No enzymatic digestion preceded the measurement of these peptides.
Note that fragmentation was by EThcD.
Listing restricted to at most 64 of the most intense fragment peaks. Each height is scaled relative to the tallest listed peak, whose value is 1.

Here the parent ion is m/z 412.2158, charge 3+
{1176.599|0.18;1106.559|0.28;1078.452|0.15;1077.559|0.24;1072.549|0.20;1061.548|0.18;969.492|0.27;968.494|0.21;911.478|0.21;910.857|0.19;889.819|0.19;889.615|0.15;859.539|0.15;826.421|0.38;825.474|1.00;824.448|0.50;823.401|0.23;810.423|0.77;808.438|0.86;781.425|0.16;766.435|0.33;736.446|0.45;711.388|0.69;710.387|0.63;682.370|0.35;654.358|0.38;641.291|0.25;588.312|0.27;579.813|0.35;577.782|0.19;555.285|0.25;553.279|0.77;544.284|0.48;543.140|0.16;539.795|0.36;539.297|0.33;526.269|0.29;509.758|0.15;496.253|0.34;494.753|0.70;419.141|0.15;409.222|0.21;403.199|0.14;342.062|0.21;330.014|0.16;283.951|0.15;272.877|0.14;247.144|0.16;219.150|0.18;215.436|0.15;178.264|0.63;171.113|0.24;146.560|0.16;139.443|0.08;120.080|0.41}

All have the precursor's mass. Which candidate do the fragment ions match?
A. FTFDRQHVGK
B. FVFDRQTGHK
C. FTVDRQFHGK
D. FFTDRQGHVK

The answer is B.

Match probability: 99%
Peak labels: y8^2 (494.753) | y9^2 (544.284) | z6 (710.387) | b2 (247.144) | c4 (526.269) | c5 (682.370) | c6 (810.423) | c7 (911.478) | c8 (968.494) | c9^2 (553.279) | y7-H2O (823.401) | z6+H (711.388) | z7+H (826.421) | z9+H (1072.549) | a2 (219.150) | imm F (120.080)